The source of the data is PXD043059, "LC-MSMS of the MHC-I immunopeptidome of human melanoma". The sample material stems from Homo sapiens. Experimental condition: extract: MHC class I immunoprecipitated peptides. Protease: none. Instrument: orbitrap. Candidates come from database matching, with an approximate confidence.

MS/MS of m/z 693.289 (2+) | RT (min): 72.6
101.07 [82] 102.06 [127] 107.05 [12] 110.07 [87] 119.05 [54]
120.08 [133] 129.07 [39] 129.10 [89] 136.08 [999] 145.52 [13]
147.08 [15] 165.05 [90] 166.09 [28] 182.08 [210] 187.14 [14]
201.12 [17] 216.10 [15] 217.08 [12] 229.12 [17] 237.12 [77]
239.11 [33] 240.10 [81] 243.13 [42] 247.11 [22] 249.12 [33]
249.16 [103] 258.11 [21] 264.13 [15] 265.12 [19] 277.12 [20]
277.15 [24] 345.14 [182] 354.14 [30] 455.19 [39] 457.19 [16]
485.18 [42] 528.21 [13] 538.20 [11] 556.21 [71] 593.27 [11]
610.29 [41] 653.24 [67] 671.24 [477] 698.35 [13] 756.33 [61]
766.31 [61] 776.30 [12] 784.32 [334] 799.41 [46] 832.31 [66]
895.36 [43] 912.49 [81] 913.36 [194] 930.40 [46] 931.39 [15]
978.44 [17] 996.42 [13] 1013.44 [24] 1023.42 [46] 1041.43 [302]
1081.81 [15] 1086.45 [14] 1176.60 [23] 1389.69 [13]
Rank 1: HTDMADIEQYY 99%
PTMs: none | Formula: C60H84N14O22S | Backbone bonds with an ion: 9 of 10 | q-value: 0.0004 | Protein: N-acetylaspartate synthetase (NAT8L, Q8N9F0) | Location: 166-176 | Residues whose order the peaks leave open: H1-T2
Explained peaks:
- 136.08: Imm-Y
- 671.24: b6
- 784.32: b7
- 1041.43: b9
- 182.08: y1
- 913.36: b8
- 345.14: y2
- 102.06: Imm-E
- 110.07: Imm-H
- 101.07: Imm-Q
- 240.10: internal EQ-H2O
- 556.21: b5
- 653.24: b6-H2O
- 766.31: b7-H2O
- 756.33: a7
- 1023.42: b9-H2O
- 895.36: b8-H2O
- 485.18: b4
- 243.13: internal IE
- 455.19: y3-H2O
- 239.11: b2
- 354.14: b3
- 1013.44: a9
- 258.11: internal EQ
- 229.12: internal DI
- 201.12: internal DI-CO
- 457.19: b8(2+)
- 217.08: internal TD
- 538.20: b5-H2O